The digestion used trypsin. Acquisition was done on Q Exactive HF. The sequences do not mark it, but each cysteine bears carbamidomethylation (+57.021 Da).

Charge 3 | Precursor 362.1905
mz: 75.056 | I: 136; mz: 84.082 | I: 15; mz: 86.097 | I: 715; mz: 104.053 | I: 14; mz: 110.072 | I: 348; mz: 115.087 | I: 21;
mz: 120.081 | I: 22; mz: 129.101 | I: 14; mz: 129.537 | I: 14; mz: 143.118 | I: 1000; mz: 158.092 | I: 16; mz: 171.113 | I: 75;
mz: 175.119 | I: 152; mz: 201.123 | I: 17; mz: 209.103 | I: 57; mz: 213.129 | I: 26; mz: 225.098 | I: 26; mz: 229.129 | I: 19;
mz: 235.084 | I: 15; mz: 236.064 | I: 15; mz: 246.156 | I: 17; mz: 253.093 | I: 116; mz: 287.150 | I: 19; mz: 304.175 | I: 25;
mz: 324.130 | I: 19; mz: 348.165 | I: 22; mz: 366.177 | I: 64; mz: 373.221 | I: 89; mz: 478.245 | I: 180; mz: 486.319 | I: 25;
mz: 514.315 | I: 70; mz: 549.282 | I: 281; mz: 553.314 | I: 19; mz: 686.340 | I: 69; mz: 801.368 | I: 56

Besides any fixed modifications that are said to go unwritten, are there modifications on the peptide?
Negative.

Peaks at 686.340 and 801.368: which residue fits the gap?
Gap 115.028: aspartate (D), residue mass 115.027.

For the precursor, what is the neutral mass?
With 1.00728 as the proton mass, (m/z − 1.00728) × 3 = 1083.550 Da.

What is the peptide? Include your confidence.
GIIDHATMAR (very strong)

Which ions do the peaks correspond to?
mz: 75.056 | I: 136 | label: ?; mz: 84.082 | I: 15 | label: ?; mz: 86.097 | I: 715 | label: imm L/I; mz: 104.053 | I: 14 | label: imm M; mz: 110.072 | I: 348 | label: imm H; mz: 115.087 | I: 21 | label: ?;
mz: 120.081 | I: 22 | label: ?; mz: 129.101 | I: 14 | label: ?; mz: 129.537 | I: 14 | label: ?; mz: 143.118 | I: 1000 | label: a2; mz: 158.092 | I: 16 | label: y1-NH3; mz: 171.113 | I: 75 | label: b2;
mz: 175.119 | I: 152 | label: y1; mz: 201.123 | I: 17 | label: ?; mz: 209.103 | I: 57 | label: internal-HA; mz: 213.129 | I: 26 | label: ?; mz: 225.098 | I: 26 | label: internal-DH-CO; mz: 229.129 | I: 19 | label: y2-NH3;
mz: 235.084 | I: 15 | label: ?; mz: 236.064 | I: 15 | label: ?; mz: 246.156 | I: 17 | label: y2; mz: 253.093 | I: 116 | label: internal-DH; mz: 287.150 | I: 19 | label: ?; mz: 304.175 | I: 25 | label: ?;
mz: 324.130 | I: 19 | label: internal-DHA; mz: 348.165 | I: 22 | label: ?; mz: 366.177 | I: 64 | label: internal-IDH; mz: 373.221 | I: 89 | label: ?; mz: 478.245 | I: 180 | label: y4; mz: 486.319 | I: 25 | label: ?;
mz: 514.315 | I: 70 | label: ?; mz: 549.282 | I: 281 | label: y5; mz: 553.314 | I: 19 | label: ?; mz: 686.340 | I: 69 | label: y6; mz: 801.368 | I: 56 | label: y7

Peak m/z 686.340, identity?
Peak at m/z 686.340, assigned y6: the last 6 residues (HATMAR), charge 1+.